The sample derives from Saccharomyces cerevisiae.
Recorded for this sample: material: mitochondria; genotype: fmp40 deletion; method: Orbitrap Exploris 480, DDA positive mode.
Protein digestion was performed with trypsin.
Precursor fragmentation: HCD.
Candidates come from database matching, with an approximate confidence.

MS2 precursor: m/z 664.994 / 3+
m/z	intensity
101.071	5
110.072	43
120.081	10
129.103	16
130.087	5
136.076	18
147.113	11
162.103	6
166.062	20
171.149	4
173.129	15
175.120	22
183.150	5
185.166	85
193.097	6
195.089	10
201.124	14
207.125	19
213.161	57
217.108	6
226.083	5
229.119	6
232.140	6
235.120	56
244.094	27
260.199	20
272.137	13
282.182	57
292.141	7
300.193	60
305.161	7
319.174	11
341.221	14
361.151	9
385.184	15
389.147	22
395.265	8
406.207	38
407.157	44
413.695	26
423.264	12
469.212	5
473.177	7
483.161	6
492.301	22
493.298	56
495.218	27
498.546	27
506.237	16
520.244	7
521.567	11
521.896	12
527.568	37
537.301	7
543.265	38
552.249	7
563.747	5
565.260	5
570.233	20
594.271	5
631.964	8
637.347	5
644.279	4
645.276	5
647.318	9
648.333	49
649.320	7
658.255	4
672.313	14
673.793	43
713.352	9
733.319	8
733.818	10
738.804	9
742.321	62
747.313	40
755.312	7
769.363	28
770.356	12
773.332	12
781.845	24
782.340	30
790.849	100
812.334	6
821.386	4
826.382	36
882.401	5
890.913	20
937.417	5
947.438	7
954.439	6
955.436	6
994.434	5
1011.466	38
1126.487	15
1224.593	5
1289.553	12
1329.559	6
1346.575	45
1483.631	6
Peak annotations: y1 +R = 175.12, y2 +G = 232.14, y3 +S = 319.17, y4 +S = 406.21, y5 +H = 543.27, y5(2+) = 272.14, y6 +E = 672.31, y7 +P = 769.36, y7(2+) = 385.18, y8 +G = 826.38, y8(2+) = 413.70, y9 +Q = 954.44, y10 +G = 1011.47, y10(2+) = 506.24, y11 +D = 1126.49, y11(2+) = 563.75, y12 +Y = 1289.55, y12(2+) = 645.28, y13 +G = 1346.58, y13(2+) = 673.79, y14 +H = 1483.63, y14(2+) = 742.32, y15(2+) +P = 790.85, y16(3+) +L = 565.26, y17(2+) +S = 890.91, y17(3+) = 594.27, y18(2+) +L = 947.44, y18(3+) = 631.96, b2 +VL = 213.16, b3 +S = 300.19, b12 = 1224.59, y4-17(2+) = 195.09, y9-17 = 937.42, y9-17(2+) = 469.21, y10-17 = 994.43, y13-17 = 1329.56, y14-18(2+) = 733.32, y14-17(2+) = 733.82, y15-18(2+) = 781.85, y15-17(2+) = 782.34, y17-17(2+) = 882.40, b3-18 = 282.18, b4-18 = 395.27, a2 = 185.17, int. LS-28 = 173.13, int. LS = 201.12, int. PH-28 = 207.13, int. PH = 235.12, int. PHG = 292.14, int. HGYD = 473.18, int. PHGYD = 570.23, immonium Q = 101.07, immonium H = 110.07, immonium Y = 136.08, y9 M+1 = 955.44
Rank 1: VLSLPHGYDGQGPEHSSGR (very high)
Formula: C85H129N27O29
Calculated monoisotopic mass: 1991.9450 Da
Matched intensity: 65%
Bonds covered: 18 of 18
Organism: Saccharomyces cerevisiae
Neutral mass: 1991.960 Da
Cleavage: one end was not made by the enzyme
Order taken from the database: none